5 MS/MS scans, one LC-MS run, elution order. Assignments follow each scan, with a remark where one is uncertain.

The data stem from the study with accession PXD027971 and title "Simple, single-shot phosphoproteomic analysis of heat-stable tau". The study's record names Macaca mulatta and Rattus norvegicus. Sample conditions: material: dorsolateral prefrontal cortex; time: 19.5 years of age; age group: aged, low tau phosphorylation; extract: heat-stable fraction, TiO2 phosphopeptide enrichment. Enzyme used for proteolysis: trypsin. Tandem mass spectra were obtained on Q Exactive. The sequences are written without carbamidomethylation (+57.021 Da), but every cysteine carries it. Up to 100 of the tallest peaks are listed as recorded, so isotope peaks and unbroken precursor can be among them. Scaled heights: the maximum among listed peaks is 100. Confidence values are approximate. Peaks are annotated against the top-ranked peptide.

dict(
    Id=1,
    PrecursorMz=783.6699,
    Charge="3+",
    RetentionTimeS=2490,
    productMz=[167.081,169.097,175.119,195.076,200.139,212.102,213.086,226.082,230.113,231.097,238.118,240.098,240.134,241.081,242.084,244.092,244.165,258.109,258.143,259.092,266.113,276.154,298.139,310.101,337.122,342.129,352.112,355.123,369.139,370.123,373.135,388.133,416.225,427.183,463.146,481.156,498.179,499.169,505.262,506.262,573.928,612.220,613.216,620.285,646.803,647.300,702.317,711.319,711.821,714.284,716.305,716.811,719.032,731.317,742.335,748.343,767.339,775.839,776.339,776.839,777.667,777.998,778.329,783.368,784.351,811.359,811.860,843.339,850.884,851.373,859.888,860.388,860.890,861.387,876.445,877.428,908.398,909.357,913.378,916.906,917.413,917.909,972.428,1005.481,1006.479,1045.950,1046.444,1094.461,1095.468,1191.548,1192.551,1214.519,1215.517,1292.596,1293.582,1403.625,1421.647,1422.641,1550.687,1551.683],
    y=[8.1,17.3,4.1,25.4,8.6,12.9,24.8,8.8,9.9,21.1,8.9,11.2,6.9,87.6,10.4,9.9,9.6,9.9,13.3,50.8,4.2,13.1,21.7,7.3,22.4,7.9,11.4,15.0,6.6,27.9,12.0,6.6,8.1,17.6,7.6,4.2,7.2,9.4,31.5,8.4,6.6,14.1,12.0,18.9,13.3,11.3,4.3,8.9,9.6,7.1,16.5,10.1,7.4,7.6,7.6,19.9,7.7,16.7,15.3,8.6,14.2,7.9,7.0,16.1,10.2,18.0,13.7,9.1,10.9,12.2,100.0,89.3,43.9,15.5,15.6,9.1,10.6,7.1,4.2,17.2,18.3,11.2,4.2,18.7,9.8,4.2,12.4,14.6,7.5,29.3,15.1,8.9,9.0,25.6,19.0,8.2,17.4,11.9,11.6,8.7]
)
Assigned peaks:
ion	m/z
y2	276.154
y4	505.262
y5	620.285
y6	748.343
y7	876.445
y8	1005.481
y10	1191.548
y11	1292.596
y11²⁺	646.803
y12	1421.647
y12²⁺	711.319
y13	1550.687
y13²⁺	775.839
y14²⁺	811.359
y15²⁺	859.888
y16²⁺	916.906
y18²⁺	1045.950
b2	258.109
y2-H2O	258.143
y6-NH3	731.317
y12-H2O	1403.625
y12-H2O²⁺	702.317
y13-NH3²⁺	767.339
y15-H2O²⁺	850.884
y15-NH3²⁺	851.373
y16-NH3²⁺	908.398
y17-H2O²⁺	972.428
b2-H2O	240.098
b2-NH3	241.081
b3-H2O	369.139
b3-NH3	370.123
b4-H2O	498.179
b4-NH3	499.169
b5-H2O	612.220
b5-NH3	613.216
b8-H2O	909.357
b16-H2O²⁺	913.378
a2	230.113
parent-NH3³⁺	777.667
PA internal	169.097
NP internal	212.102
ET-H2O internal	213.086
EN-H2O internal	226.082
ET internal	231.097
EN internal	244.092
EE internal	259.092
PAE internal	298.139
EEN-H2O internal	355.123
EEN internal	373.135
EEE internal	388.133
PAEE internal	427.183
b2-NH3 13C	242.084
y4 13C	506.262
y11²⁺ 13C	647.300
y12²⁺ 13C	711.821
y13²⁺ 13C	776.339
y13²⁺ 13C2	776.839
parent-NH3³⁺ 13C	777.998
parent-NH3³⁺ 13C2	778.329
y14²⁺ 13C	811.860
y15²⁺ 13C	860.388
y15²⁺ 13C2	860.890
y15²⁺ 13C3	861.387
y16²⁺ 13C	917.413
y16²⁺ 13C2	917.909
y8 13C	1006.479
y18²⁺ 13C	1046.444
y10 13C	1192.551
y12 13C	1422.641
y13 13C	1551.683
Suggested sequence: QEEENPAEETGEEKQDTQEK selected as M+1
Match confidence: 90%
Explained intensity: 80% | Backbone bonds with an ion: 14 of 19

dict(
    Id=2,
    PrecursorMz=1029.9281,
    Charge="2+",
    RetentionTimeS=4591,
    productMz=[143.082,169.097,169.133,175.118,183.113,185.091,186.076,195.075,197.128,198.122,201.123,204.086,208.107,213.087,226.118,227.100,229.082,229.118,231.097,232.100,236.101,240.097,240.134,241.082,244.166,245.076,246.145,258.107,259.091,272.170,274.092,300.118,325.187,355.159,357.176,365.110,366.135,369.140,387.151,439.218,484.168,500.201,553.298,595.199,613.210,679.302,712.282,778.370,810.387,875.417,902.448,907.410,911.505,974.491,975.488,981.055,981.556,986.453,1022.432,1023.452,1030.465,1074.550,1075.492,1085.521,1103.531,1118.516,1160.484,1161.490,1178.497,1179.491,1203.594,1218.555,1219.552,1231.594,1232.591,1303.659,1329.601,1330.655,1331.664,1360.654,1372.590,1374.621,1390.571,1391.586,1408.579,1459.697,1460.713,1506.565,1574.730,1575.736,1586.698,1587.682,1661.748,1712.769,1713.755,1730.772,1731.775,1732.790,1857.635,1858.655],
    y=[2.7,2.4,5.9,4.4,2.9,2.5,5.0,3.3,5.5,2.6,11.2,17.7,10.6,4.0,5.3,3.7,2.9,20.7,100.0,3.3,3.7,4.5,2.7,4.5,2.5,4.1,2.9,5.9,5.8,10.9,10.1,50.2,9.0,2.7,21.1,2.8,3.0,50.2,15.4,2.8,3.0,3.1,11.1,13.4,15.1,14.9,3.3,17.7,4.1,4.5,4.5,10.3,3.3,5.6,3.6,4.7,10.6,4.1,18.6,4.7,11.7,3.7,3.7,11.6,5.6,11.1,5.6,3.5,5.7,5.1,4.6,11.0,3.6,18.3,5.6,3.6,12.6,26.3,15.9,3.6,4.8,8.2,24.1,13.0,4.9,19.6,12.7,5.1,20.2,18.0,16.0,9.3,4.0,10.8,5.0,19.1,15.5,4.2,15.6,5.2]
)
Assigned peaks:
ion	m/z
y2	231.097
y13	1506.565
b2	229.118
b3	357.176
b5	553.298
b8	902.448
b10	1118.516
b11	1231.594
b12	1330.655
b13	1459.697
b14	1574.730
b15	1661.748
y2-H2O	213.087
y3-H3PO4	300.118
y4-H3PO4	387.151
y13-H3PO4	1408.579
b16-H3PO4	1730.772
a2	201.123
a11	1203.594
PV-CO internal	169.133
PV internal	197.128
QP-CO internal	198.122
QP internal	226.118
EQ-H2O internal	240.097
ED internal	245.076
EQ internal	258.107
QPV internal	325.187
EQP internal	355.159
PDHSEL internal	679.302
y2 13C	232.100
b11 13C	1232.591
b12 13C	1331.664
b14 13C	1575.736
b16-H3PO4 13C	1731.775
b16-H3PO4 13C2	1732.790
Suggested sequence: VEQPVPDHSELVEDSS[+79.9663]PD
Match confidence: 98%
Explained intensity: 49% | Backbone bonds with an ion: 11 of 17 | Cleavage: one end was not made by the enzyme

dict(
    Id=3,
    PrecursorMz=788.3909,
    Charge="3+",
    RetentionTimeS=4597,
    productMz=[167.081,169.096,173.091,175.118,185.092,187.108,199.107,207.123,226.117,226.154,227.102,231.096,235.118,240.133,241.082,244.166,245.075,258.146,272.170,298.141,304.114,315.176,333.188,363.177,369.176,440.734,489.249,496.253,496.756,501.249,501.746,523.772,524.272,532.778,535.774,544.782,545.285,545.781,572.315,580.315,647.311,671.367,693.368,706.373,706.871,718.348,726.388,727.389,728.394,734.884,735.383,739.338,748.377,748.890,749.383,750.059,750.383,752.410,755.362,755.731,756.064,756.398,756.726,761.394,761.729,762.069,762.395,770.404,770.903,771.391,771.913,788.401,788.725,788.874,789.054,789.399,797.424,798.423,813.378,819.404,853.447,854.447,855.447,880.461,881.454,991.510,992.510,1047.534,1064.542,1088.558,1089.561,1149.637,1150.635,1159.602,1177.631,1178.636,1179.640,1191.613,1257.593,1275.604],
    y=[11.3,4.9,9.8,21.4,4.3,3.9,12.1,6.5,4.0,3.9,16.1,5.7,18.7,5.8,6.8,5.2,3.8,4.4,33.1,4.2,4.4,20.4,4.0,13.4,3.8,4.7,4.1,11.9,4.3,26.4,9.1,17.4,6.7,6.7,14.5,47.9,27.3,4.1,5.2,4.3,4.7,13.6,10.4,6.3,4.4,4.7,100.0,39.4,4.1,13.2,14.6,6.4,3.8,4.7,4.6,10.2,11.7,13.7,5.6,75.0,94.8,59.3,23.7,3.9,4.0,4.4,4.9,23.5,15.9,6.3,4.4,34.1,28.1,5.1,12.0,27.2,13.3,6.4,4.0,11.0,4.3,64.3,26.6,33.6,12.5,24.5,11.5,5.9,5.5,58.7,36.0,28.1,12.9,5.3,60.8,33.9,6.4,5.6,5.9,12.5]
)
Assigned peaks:
ion	m/z
y1	175.118
y3	333.188
y6	572.315
y8	726.388
y9	797.424
y10	854.447
y11	991.510
y11²⁺	496.253
y12	1088.558
y12²⁺	544.782
y15²⁺	693.368
b3	315.176
b12	1275.604
b14²⁺	755.362
y12-H2O²⁺	535.774
y16-NH3²⁺	748.890
b8-H3PO4	752.410
b9-H3PO4	880.461
b9-H3PO4²⁺	440.734
b11-H3PO4	1064.542
b11-H3PO4²⁺	532.778
b12-H3PO4	1177.631
b12-H2O	1257.593
b14-H3PO4²⁺	706.373
b15-H3PO4²⁺	734.884
b16-H3PO4²⁺	770.404
parent-H3PO4³⁺	755.731
PS-H2O internal	167.081
AP internal	169.096
PS internal	185.092
PH-CO internal	207.123
QP internal	226.117
PH internal	235.118
PAA internal	240.133
PHGA internal	363.177
y11²⁺ 13C	496.756
y12²⁺ 13C	545.285
b14-H3PO4²⁺ 13C	706.871
y8 13C	727.389
y8 13C2	728.394
b15-H3PO4²⁺ 13C	735.383
parent-H3PO4³⁺ 13C	756.064
parent-H3PO4³⁺ 13C2	756.398
parent-H3PO4³⁺ 13C3	756.726
b16-H3PO4²⁺ 13C	770.903
y9 13C	798.423
y10 13C	855.447
y11 13C	992.510
y12 13C	1089.561
b12-H3PO4 13C	1178.636
b12-H3PO4 13C2	1179.640
Suggested sequence: ASRPLSAS[+79.9663]QPSLPHGAPGPAASAR
Match confidence: 50%
Runners-up: ASRPLS[+79.9663]ASQPSLPHGAPGPAASAR (prob. 45%)
These differ only in where the modification sits.

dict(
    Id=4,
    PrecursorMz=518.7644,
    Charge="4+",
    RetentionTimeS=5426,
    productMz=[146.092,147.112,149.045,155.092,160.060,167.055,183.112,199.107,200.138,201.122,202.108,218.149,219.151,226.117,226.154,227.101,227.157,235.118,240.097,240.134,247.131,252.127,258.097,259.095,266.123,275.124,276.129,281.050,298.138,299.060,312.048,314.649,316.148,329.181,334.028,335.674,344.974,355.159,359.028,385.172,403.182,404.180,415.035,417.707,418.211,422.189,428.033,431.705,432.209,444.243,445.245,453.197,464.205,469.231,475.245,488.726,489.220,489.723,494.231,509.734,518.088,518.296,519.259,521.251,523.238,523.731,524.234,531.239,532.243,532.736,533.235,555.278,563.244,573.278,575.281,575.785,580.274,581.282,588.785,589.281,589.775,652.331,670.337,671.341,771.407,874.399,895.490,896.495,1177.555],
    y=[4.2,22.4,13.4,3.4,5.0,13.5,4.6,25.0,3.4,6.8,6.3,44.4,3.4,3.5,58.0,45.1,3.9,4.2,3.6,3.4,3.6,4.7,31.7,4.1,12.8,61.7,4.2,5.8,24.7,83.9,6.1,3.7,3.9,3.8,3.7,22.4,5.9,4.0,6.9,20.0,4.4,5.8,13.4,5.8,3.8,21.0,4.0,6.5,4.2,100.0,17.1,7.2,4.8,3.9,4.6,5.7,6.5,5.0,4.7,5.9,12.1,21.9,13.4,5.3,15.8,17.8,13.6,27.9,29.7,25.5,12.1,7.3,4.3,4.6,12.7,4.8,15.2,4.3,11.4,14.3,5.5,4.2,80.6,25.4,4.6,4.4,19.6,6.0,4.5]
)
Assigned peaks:
ion	m/z
y1	147.112
y2	218.149
y4	444.243
y5	573.278
y6	670.337
y6²⁺	335.674
y8	895.490
y14²⁺	771.407
b2	275.124
b3	403.182
b4	531.239
b4²⁺	266.123
b5²⁺	314.649
b7²⁺	431.705
b8²⁺	489.220
b9²⁺	532.736
b10	1177.555
b10²⁺	589.281
y2-H2O	200.138
y2-NH3	201.122
y3-H2O	329.181
y5-H2O	555.278
y6-H2O	652.331
b3-H2O	385.172
b9-H2O²⁺	523.731
b10-H2O²⁺	580.274
a2	247.131
PE-CO internal	199.107
QP internal	226.117
PK internal	226.154
PE internal	227.101
PH internal	235.118
PEA internal	298.138
N[+0.9840]SL internal	316.148
PEPE internal	453.197
PEPEA internal	524.234
y2 13C	219.151
PK internal 13C	227.157
b2 13C	276.129
b7²⁺ 13C	432.209
y4 13C	445.245
b8²⁺ 13C	489.723
b9²⁺ 13C	533.235
y6 13C	671.341
y8 13C	896.495
Suggested sequence: HHQQPPHN[+0.9840]SLPKPEPEAK
Match confidence: 50%
Runners-up: HHQQPPHNSLPKPEPEAK selected as M+1 (prob. 45%)
A deamidated peptide is hard to tell from a heavier isotope of the unmodified one.

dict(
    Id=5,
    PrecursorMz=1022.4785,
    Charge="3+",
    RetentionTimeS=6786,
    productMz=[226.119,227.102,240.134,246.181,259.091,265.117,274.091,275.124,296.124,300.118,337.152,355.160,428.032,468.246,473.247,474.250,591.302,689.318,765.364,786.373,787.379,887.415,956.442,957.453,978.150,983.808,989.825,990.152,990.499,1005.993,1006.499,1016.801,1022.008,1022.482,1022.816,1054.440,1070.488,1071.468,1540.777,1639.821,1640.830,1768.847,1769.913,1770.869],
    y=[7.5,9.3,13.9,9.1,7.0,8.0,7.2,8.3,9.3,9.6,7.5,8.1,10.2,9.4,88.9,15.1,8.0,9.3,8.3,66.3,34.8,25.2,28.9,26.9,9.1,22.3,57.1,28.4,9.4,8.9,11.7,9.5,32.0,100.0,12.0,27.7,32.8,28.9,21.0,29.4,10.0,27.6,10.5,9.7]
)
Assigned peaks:
ion	m/z
y5	473.247
y7	689.318
y8	786.373
y9	887.415
y10	1054.440
b14	1540.777
b15	1639.821
b16	1768.847
y10-H3PO4	956.442
y11-H3PO4	1071.468
y19-H3PO4²⁺	1005.993
b4-H2O	355.160
b5-H2O	468.246
parent-H3PO4³⁺	989.825
parent-NH3³⁺	1016.801
EP internal	227.102
y5 13C	474.250
y8 13C	787.379
y10-H3PO4 13C	957.453
parent-H3PO4³⁺ 13C	990.152
y19-H3PO4²⁺ 13C	1006.499
b15 13C	1640.830
Suggested sequence: EAATLEGERPLLMEVEKN[+0.9840]S[+79.9663]TPSEPGSGR
Match confidence: 50%
Runners-up: EAATLEGERPLLMEVEKNS[+79.9663]TPSEPGSGR selected as M+1 (prob. 35%)
A deamidated peptide is hard to tell from a heavier isotope of the unmodified one.